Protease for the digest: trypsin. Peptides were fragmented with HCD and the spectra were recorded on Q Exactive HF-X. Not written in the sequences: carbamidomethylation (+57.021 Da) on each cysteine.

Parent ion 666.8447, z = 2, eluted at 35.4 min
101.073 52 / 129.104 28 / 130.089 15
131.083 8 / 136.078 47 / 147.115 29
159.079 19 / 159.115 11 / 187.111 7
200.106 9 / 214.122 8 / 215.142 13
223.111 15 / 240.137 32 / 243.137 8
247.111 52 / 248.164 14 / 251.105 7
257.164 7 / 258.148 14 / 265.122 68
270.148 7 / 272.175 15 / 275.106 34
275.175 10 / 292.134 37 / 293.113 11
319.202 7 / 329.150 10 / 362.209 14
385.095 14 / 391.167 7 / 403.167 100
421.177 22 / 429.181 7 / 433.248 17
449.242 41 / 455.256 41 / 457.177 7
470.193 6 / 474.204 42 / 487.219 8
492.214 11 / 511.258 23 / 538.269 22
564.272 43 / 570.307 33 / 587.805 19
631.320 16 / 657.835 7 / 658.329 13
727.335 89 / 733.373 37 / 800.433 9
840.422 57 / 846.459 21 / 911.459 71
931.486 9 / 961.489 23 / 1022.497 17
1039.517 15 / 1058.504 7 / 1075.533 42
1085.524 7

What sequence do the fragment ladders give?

The precursor m/z of 666.8447 at charge 2+ translates to a neutral mass of 1331.675 Da.

y series from the C-terminal end, starting value H2O + H+ (19.018):
y1 147.115: +128.097 = K
y2 248.164: +101.049 = T
y3 319.202: +71.038 = A
y4 433.248: +114.046 = N
y5 570.307: +137.059 = H
y6 733.373: +163.066 = Y
y7 846.459: +113.086 = L/I
y8 961.489: +115.030 = D
y9 1075.533: +114.044 = N
Final y -> MH+: 257.15 = a gap, perhaps E + K, or R + T

The b ladder begins at 1.007 (a proton) and is read from the N-terminus:
b2 159.079: +158.072 = a gap, perhaps A + S, or G + T
b3 258.148: +99.069 = V
b5 487.219: +229.071 = a gap, perhaps D + N
b? 1085.524: +598.305 = a stretch of undetermined residues
From the end of the b ladder to the whole peptide (MH+, less water): 229.15 = a gap, perhaps K + T

That gives [gap 158.072]VNDLYHNATK; these steps do not settle the rest. L stands for leucine or isoleucine, which have the same mass.

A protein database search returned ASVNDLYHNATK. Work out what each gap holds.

158.072 Da is AS, whose residues add up to 158.069.
Calculated mass 1331.647 Da; observed 1331.675 Da.

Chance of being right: 90%
Interpreted peaks:
147.12  y1+
248.16  y2+
319.20  y3+
433.25  y4+
570.31  y5+
733.37  y6+
846.46  y7+
961.49  y8+
1075.53  y9+
538.27  y9++
587.81  y10++
631.32  y11++
159.08  b2+
258.15  b3+
487.22  b5+
1085.52  b10+
129.10  y1-H2O+
130.09  y1-NH3+
1058.50  y9-NH3+
240.14  b3-H2O+
470.19  b5-NH3+
131.08  a2+
657.84  parent-H2O++
658.33  parent-NH3++
329.15  VND internal
136.08  immonium Y
Probable second peptide in the scan: EYQALYDSSQK [z=2] - y2+ 275.18, y3+ 362.21, b3+ 421.18, y4+ 449.24, b4+ 492.21, y5+ 564.27, y6+ 727.34, y7+ 840.42, y8+ 911.46, y9+ 1039.52